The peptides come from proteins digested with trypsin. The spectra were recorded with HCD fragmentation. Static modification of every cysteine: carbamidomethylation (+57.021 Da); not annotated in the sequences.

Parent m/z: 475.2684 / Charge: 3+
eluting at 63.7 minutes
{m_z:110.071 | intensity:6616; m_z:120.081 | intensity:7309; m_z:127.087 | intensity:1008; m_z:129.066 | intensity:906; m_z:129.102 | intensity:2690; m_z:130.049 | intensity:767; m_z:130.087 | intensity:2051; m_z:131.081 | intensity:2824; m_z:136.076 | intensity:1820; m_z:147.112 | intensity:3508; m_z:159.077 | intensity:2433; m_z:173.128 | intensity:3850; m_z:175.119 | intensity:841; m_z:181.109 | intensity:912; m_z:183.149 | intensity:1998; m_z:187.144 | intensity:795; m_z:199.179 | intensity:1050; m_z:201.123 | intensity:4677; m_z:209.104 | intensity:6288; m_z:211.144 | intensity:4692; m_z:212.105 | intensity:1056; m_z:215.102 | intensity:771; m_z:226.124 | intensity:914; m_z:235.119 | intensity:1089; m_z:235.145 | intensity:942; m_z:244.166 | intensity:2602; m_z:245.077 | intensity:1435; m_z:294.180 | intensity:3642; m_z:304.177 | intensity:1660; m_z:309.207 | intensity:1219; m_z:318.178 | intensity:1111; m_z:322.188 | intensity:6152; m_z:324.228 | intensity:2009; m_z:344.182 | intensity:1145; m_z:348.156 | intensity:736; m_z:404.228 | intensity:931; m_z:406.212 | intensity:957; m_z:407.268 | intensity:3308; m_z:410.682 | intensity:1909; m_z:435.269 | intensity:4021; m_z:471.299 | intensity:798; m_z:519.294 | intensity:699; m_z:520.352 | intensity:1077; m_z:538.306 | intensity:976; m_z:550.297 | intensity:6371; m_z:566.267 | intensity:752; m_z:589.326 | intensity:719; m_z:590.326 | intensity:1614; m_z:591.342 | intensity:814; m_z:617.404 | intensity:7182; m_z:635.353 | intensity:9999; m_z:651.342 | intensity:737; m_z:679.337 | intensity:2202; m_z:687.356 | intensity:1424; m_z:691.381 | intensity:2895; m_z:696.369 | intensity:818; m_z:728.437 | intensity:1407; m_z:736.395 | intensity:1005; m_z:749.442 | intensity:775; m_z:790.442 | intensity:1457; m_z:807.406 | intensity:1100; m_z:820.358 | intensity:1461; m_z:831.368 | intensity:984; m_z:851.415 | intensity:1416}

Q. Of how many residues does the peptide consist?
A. 12 residues long.

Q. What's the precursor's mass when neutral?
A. 1422.783 Da, obtained as 3 × (m/z − 1.00728).

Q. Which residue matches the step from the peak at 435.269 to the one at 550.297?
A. Gap of 115.028 observed, consistent with residue mass 115.027 for aspartate (D).

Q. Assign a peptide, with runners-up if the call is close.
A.
#1 HAIIDEQPLIFK	very strong

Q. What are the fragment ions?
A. immonium H 110.071; immonium F 120.081; y1-H2O 129.102; y1-NH3 130.087; y1 147.112; a2 181.109; internal PL-CO 183.149; b2 209.104; internal PL 211.144; internal DE 245.077; y2 294.180; b3-H2O 304.177; y5²⁺ 309.207; b3 322.188; internal PLI 324.228; y3 407.268; b4 435.269; internal PLIF 471.299; y4 520.352; b5 550.297; y5 617.404; y11-NH3²⁺ 635.353; b6 679.337; y6-NH3 728.437; b7 807.406